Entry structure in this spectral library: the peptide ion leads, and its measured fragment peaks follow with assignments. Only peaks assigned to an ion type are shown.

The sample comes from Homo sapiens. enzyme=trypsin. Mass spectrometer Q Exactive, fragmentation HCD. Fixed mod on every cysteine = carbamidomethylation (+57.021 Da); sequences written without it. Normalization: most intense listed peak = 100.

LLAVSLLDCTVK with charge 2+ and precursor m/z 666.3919
129.104 100 y1-18
130.088 51 y1-17
147.114 98 y1
199.182 89 a2
227.178 62 b2
298.218 35 b3
622.293 20 y5
735.383 20 y6
935.493 74 y8
1034.560 19 y9
1105.590 49 y10
Certainty: 99%

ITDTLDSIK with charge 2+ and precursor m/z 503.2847
74.061 7 imm(T)
84.082 9 imm(K-17)
86.097 100 imm(L/I)
88.040 14 imm(D)
129.104 15 y1-18
130.088 8 y1-17
147.115 16 y1
187.146 21 a2
197.132 5 b2-18
215.142 16 b2
330.167 5 b3
462.262 4 y4
575.348 7 y5
676.396 10 y6
Certainty: 99%

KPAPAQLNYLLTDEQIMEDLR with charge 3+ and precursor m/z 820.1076
175.121 45 y1
288.207 84 y2
330.168 64 internal-LTD
492.267 25 b9(2+)
532.279 39 y4
663.319 77 y5
704.376 22 b13-18(2+)
776.402 60 y6
811.383 26 y13-17(2+)
904.458 40 y7
983.527 58 b9
1033.485 48 y8
1096.593 59 b10
1148.522 49 y9
1209.682 46 b11
1249.590 100 y10
1362.648 56 y11
Certainty: 99%